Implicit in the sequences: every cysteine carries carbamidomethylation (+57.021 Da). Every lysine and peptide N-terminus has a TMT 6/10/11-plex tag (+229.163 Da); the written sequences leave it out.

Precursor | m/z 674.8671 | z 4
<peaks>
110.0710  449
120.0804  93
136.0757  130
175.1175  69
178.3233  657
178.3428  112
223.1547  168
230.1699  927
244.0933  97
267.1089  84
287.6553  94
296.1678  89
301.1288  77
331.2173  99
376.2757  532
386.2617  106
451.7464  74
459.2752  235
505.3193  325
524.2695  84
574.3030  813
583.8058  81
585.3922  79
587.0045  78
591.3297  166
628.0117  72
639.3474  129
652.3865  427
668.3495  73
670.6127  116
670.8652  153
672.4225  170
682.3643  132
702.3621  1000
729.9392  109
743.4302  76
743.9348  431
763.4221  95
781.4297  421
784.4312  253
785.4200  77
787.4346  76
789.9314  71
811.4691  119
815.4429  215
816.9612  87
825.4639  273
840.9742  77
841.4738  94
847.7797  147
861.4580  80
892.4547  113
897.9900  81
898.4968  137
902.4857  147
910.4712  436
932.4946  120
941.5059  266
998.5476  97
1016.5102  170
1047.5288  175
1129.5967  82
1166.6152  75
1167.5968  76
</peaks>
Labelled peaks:
376.28: y1 +K
505.32: y2 +E
652.39: y3 +F
781.43: y4 +E
910.47: y5 +E
1047.53: y6 +H
524.27: y6++
784.43: y8++ +KY
840.97: y9++ +I
897.99: y10++ +N
941.51: y11++ +S
628.01: y11+++
331.22: b1 +T
459.28: b2 +Q
574.30: b3 +D
702.36: b4 +Q
815.44: b5 +I
902.49: b6 +S
1016.51: b7 +N
1129.60: b8 +I
743.93: b9++ +K
825.46: b10++ +Y
639.35: b12+++ +HE
682.36: b13+++ +E
763.42: y4-H2O
892.45: y5-H2O
932.49: y11-H2O++
816.96: b10-NH3++
670.61: parent-NH3++++
244.09: QD internal
267.11: HE internal
301.13: YH internal
585.39: NIK internal
672.42: SNIK internal
787.43: KYHE internal
110.07: Imm-H
120.08: Imm-F
136.08: Imm-Y
230.17: intact tag
670.87: parent-NH3++++ 13C
841.47: y9++ 13C
898.50: y10++ 13C
Best candidate: TQDQISNIKYHEEFEK
Posterior probability: 99%
Modifications: only the fixed ones
Molecular formula: C112[13C]12H193N26[15N]3O37
Calculated monoisotopic mass: 2695.4426 Da
Error: -1.2 ppm
Explained intensity: 79%
Backbone bonds with an ion: 15 of 15
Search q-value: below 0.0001
Precursor neutral mass: 2695.439 Da

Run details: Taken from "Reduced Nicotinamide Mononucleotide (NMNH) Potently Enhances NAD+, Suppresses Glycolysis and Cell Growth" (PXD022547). Organism(s): Homo sapiens. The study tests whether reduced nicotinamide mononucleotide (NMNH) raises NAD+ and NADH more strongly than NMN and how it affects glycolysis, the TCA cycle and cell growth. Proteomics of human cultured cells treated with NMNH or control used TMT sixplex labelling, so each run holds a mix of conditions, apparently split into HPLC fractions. Sample conditions: material: cultured cells. Proteins were digested with trypsin. Spectra were acquired by HCD fragmentation; the instrument was Orbitrap Fusion Lumos.